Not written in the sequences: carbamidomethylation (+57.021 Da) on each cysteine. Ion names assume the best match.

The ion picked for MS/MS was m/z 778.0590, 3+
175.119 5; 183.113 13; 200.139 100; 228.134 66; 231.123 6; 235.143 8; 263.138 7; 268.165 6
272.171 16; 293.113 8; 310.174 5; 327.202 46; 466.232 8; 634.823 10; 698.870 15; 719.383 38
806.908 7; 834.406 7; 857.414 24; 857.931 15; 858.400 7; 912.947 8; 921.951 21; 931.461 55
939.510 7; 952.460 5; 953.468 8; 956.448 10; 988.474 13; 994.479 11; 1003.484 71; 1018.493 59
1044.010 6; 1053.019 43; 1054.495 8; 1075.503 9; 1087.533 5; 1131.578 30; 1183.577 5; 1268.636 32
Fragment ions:
175.119,y_1
200.139,a_2
228.134,b_2
235.143,internal VY-CO
263.138,internal VY
272.171,y_2
293.113,internal YE
310.174,b_3-NH3
327.202,b_3
466.232,y_8^2
634.823,y_11^2
698.870,y_12^2
719.383,y_6
806.908,y_14^2
834.406,y_7
912.947,y_16-H2O^2
921.951,y_16^2
931.461,y_8
994.479,y_17-H2O^2
1003.484,y_17^2
1018.493,y_9
1044.010,y_18-H2O^2
1053.019,y_18^2
1131.578,y_10
1183.577,b_10-H2O
1268.636,y_11
Candidates, best first:
#1 NLVYETTDKHLSPDGQYVPR (prob. 99%)
Chemical formula: C103H158N28O34; Mass error: +2.4 ppm; From protein: Anterior gradient protein 2 homolog (AGR2, O95994); Protein positions: 108-127; Protein's organism: Homo sapiens; Stretches of unproven order: N1-L2, E5-T6, T7-D8, G15-V18

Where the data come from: Species of origin: Homo sapiens. Conditions of this sample: material: lung tissue; clinical group: adjacent non-malignant lung tissue; method: nanoLC-MS/MS, Q Exactive Plus, data-dependent, label-free. Peptides were fragmented with HCD.